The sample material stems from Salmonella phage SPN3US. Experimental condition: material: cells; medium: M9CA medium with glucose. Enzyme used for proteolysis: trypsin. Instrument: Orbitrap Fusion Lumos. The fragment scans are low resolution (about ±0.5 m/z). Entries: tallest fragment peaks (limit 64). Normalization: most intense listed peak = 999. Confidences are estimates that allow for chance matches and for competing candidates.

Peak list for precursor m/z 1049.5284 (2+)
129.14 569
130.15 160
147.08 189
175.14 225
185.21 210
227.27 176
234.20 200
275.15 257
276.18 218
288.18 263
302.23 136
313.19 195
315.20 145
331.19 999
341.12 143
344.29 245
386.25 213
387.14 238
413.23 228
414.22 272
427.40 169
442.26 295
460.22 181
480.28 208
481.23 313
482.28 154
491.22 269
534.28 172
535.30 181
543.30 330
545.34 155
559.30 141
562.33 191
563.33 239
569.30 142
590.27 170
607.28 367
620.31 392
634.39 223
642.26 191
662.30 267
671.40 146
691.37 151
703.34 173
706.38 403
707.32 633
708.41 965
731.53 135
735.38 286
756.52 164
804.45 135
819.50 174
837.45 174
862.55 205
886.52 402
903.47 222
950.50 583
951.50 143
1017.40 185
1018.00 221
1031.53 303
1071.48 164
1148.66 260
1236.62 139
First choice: KFTGEVSLTGQPFVM[Oxidation]EPSK
ID confidence: confident, 99%
Lower-ranked matches: none
Modifications: oxidation on M15
Monoisotopic mass: 2097.0452 Da
Precursor mass error: -1.4 ppm
Explained intensity: 38%
Backbone bonds with an ion: 11 of 18
Peak identities: y1 147.08 | y2 234.20 | y3 331.19 | y4 460.22 | y5 607.28 | y6 706.38 | y8 950.50 | y11 1236.62 | b2 276.18 | b5 563.33 | b6 662.30 | b8 862.55 | b11 1148.66 | y1-H2O 129.14 | y3-H2O 313.19 | y4-H2O 442.26 | y5-NH3 590.27 | b5-H2O 545.34 | a5 535.30 | a6 634.39 | y8+i 951.50